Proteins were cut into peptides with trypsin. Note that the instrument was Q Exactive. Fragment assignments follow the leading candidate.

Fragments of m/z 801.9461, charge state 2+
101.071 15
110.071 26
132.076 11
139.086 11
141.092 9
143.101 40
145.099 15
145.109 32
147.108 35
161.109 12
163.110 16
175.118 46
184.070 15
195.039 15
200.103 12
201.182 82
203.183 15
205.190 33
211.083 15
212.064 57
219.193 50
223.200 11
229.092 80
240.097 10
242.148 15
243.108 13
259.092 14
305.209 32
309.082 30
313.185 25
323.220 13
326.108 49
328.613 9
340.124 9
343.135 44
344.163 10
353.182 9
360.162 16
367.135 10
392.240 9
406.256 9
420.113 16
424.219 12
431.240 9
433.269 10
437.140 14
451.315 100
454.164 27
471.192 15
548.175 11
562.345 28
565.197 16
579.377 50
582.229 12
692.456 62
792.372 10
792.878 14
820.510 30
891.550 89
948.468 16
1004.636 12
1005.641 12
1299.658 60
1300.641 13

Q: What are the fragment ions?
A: y(1) (451.315); y(2) (579.377); y(3) (692.456); y(4) (820.510); y(5) (891.550); y(6) (1004.636); b(2) (229.092); b(3) (343.135); b(4) (471.192); y(2)-NH3 (562.345); b(2)-H2O (211.083); b(2)-NH3 (212.064); b(3)-NH3 (326.108); b(4)-NH3 (454.164); internal AQ (200.103); internal QL (242.148); internal NQ (243.108); internal QLA (313.185); Imm-Q (101.071); cleaved tag (305.209); y(6) iso1 (1005.641)

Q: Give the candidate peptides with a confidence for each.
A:
  NNNQQLAQLQK[+304.2054] (99%)

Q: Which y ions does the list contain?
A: y1, y2, y3, y4, y5 and y6.

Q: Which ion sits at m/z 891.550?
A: m/z 891.550, ion y(5), the last 5 residues (AQLQK), charge 1+.

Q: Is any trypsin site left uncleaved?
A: No missed cleavages.